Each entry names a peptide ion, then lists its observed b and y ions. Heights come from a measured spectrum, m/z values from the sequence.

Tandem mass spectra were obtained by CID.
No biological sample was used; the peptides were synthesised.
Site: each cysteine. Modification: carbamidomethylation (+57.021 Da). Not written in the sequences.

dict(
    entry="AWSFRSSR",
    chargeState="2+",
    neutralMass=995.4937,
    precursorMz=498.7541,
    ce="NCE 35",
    mz=np.array([175.12, 253.15, 258.12, 262.15, 326.68, 345.16, 349.18, 368.18, 370.20, 463.24, 648.33, 652.35, 735.36, 739.38, 822.39]),
    I=np.array([46, 4, 100, 17, 29, 17, 62, 4, 42, 58, 29, 8, 12, 46, 67]),
    ion=["y1", "y4²⁺", "b2", "y2", "y5²⁺", "b3", "y3", "b6²⁺", "y6²⁺", "y7²⁺", "b5", "y5", "b6", "y6", "b7"]
)

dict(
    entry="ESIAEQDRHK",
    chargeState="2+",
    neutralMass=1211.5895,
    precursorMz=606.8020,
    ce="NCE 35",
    mz=np.array([217.08, 401.20, 440.27, 442.22, 533.75, 542.28, 555.30, 683.36, 773.33, 812.40, 883.44, 1066.49]),
    I=np.array([10, 10, 70, 30, 70, 100, 20, 20, 30, 30, 30, 70]),
    ion=["b2", "b4", "y3", "y7²⁺", "b9²⁺", "y9²⁺", "y4", "y5", "b7", "y6", "y7", "b9"]
)

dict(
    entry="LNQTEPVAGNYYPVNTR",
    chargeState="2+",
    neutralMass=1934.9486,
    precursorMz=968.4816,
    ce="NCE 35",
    mz=np.array([390.21, 457.24, 542.26, 586.28, 675.84, 749.39, 782.40, 853.44, 854.92, 912.46, 1024.51, 1026.50, 1083.52, 1154.56, 1187.57, 1350.63, 1479.72, 1546.75, 1580.77, 1660.80]),
    I=np.array([3, 4, 1, 58, 3, 18, 7, 5, 8, 5, 2, 4, 22, 21, 14, 100, 4, 1, 3, 3]),
    ion=["y3", "b4", "y9²⁺", "b5", "y12²⁺", "y6", "b7", "b8", "y15²⁺", "y7", "b10", "y8", "y9", "y10", "b11", "b12", "y13", "b14", "y14", "b15"]
)

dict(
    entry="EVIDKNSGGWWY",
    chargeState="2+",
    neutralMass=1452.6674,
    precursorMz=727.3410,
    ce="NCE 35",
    mz=np.array([229.12, 342.20, 368.16, 393.70, 457.23, 543.76, 554.24, 556.74, 585.32, 611.26, 613.29, 636.80, 662.82, 668.28, 699.37, 755.31, 786.40, 843.42, 869.36, 900.44, 997.45, 1086.52, 1112.48, 1225.56, 1272.60]),
    I=np.array([11, 6, 81, 2, 6, 6, 13, 4, 6, 7, 85, 100, 1, 12, 12, 10, 15, 11, 15, 14, 18, 96, 45, 31, 7]),
    ion=["b2", "b3", "y2", "b7²⁺", "b4", "b10²⁺", "y3", "y9²⁺", "b5", "y4", "y10²⁺", "b11²⁺", "y11²⁺", "y5", "b6", "y6", "b7", "b8", "y7", "b9", "y8", "b10", "y9", "y10", "b11"]
)

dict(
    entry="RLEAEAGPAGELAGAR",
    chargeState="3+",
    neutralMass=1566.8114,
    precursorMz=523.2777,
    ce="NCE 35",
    mz=np.array([175.12, 187.61, 246.16, 303.18, 335.68, 337.19, 364.19, 374.21, 412.72, 421.23, 448.24, 449.74, 470.27, 476.75, 485.26, 487.30, 541.27, 597.81, 599.31, 616.34, 633.33, 661.84, 670.35, 673.36, 697.36, 727.37, 744.40, 841.45, 895.46, 1081.53]),
    I=np.array([2, 2, 4, 41, 2, 2, 6, 28, 16, 42, 24, 10, 1, 15, 4, 18, 25, 50, 6, 9, 100, 9, 8, 29, 9, 24, 3, 5, 3, 2]),
    ion=["y1", "y4²⁺", "y2", "y3", "b6²⁺", "y7²⁺", "b7²⁺", "y4", "b8²⁺", "y9²⁺", "b9²⁺", "y10²⁺", "b4", "b10²⁺", "y11²⁺", "y5", "b11²⁺", "b12²⁺", "b5", "y6", "b13²⁺", "b14²⁺", "b6", "y7", "b15²⁺", "b7", "y8", "y9", "b9", "b11"]
)

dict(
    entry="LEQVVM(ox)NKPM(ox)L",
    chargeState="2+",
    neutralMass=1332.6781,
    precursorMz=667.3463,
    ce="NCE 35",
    mz=np.array([243.13, 279.14, 371.19, 376.19, 383.19, 470.26, 479.75, 482.25, 504.29, 528.28, 546.28, 569.33, 601.80, 610.80, 618.33, 716.36, 765.36, 830.41, 864.43, 958.50, 963.50, 1055.56, 1091.56]),
    I=np.array([13, 3, 22, 43, 4, 41, 6, 3, 26, 3, 93, 39, 46, 14, 59, 23, 77, 20, 100, 38, 41, 3, 13]),
    ion=["b2", "y2", "b3", "y3", "y6²⁺", "b4", "b8²⁺", "y8²⁺", "y4", "b9²⁺", "y9²⁺", "b5", "b10²⁺", "y10²⁺", "y5", "b6", "y6", "b7", "y7", "b8", "y8", "b9", "y9"]
)

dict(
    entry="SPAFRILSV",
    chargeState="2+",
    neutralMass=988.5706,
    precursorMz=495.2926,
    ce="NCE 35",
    mz=np.array([185.09, 205.12, 256.13, 318.20, 336.70, 393.24, 403.20, 431.29, 436.75, 451.78, 559.30, 587.39, 672.38, 734.46, 785.47, 805.49, 872.50]),
    I=np.array([10, 56, 10, 4, 2, 20, 14, 6, 76, 41, 9, 16, 18, 24, 100, 30, 18]),
    ion=["b2", "y2", "b3", "y3", "b6²⁺", "b7²⁺", "b4", "y4", "b8²⁺", "y8²⁺", "b5", "y5", "b6", "y6", "b7", "y7", "b8"]
)

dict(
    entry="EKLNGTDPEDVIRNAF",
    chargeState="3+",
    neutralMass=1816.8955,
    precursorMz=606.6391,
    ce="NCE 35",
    mz=np.array([237.12, 310.68, 322.17, 351.17, 360.21, 417.73, 485.27, 492.74, 507.27, 530.77, 542.29, 550.25, 588.29, 599.78, 620.35, 638.81, 643.34, 656.33, 667.32, 719.42, 724.34, 734.38, 758.37, 780.89, 791.40, 826.92, 834.45, 984.46, 1099.49]),
    I=np.array([2, 1, 1, 2, 2, 2, 2, 3, 19, 22, 3, 5, 8, 1, 34, 2, 2, 7, 3, 7, 3, 13, 13, 4, 21, 100, 10, 2, 2]),
    ion=["y2", "y5²⁺", "b6²⁺", "y3", "y6²⁺", "y7²⁺", "b4", "b9²⁺", "y4", "y9²⁺", "b5", "b10²⁺", "y10²⁺", "b11²⁺", "y5", "y11²⁺", "b6", "b12²⁺", "y12²⁺", "y6", "y13²⁺", "b13²⁺", "b7", "y14²⁺", "b14²⁺", "b15²⁺", "y7", "b9", "b10"]
)

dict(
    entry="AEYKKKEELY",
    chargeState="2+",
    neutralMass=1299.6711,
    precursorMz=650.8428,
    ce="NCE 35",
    mz=np.array([201.09, 295.17, 364.15, 469.27, 503.76, 550.80, 553.25, 560.31, 615.32, 620.34, 681.35, 748.44, 809.44, 877.48, 937.54, 1006.52, 1100.60, 1119.60]),
    I=np.array([3, 6, 3, 3, 4, 69, 4, 100, 6, 6, 12, 4, 18, 6, 5, 6, 3, 2]),
    ion=["b2", "y2", "b3", "y7²⁺", "b8²⁺", "y8²⁺", "y4", "b9²⁺", "y9²⁺", "b5", "y5", "b6", "y6", "b7", "y7", "b8", "y8", "b9"]
)